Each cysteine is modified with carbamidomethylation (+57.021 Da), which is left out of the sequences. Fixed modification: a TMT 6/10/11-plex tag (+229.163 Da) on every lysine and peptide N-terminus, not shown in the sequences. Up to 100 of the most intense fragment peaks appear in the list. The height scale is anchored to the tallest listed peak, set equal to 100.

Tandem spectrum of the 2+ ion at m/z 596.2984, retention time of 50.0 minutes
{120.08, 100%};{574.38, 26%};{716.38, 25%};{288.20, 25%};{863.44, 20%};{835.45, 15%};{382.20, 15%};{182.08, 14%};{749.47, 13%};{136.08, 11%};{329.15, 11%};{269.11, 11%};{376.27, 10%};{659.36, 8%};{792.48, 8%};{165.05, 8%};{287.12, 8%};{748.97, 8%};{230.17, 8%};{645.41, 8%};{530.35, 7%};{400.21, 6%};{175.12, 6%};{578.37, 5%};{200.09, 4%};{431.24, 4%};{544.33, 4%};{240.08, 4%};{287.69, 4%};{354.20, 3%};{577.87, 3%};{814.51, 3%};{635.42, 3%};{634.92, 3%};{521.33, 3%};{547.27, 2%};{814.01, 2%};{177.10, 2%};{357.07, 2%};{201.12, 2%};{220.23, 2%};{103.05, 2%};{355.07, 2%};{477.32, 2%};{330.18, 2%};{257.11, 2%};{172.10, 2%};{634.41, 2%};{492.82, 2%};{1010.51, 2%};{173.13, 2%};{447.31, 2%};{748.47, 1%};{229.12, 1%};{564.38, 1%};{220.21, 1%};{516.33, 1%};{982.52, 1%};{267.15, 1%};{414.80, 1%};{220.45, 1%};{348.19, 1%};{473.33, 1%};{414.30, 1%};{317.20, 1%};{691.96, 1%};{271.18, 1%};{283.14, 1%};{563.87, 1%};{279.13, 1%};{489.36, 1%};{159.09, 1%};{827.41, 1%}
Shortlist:
1. SNLDGFFY, probability 0.99
Mods: only the fixed ones
Molecular formula: C54[13C]4H79N10[15N]O16
Monoisotopic mass: 1190.5811 Da
Precursor error: +1.0 ppm
Share of listed intensity explained: 48%
Cleavages seen: 7 of 7
Precursor neutral mass: 1190.582 Da
Termini: one end was not made by the enzyme
Residues whose order the peaks leave open: none
Explained peaks:
* 120.08 = imm(F)
* 136.08 = imm(Y)
* 182.08 = y1
* 201.12 = internal LD-CO
* 229.12 = internal LD
* 230.17 = cleaved tag
* 317.20 = b1
* 329.15 = y2
* 431.24 = b2
* 516.33 = a3
* 544.33 = b3
* 659.36 = b4
* 716.38 = b5
* 835.45 = a6
* 863.44 = b6
* 982.52 = a7
* 1010.51 = b7

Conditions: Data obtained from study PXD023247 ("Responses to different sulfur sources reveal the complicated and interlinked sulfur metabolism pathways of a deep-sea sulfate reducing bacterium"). Species of origin: Oceanidesulfovibrio marinus. Experimental condition: run type: fraction series; strain: CS1; material: cells. Protease: trypsin. Instrument: Q Exactive Plus, HCD.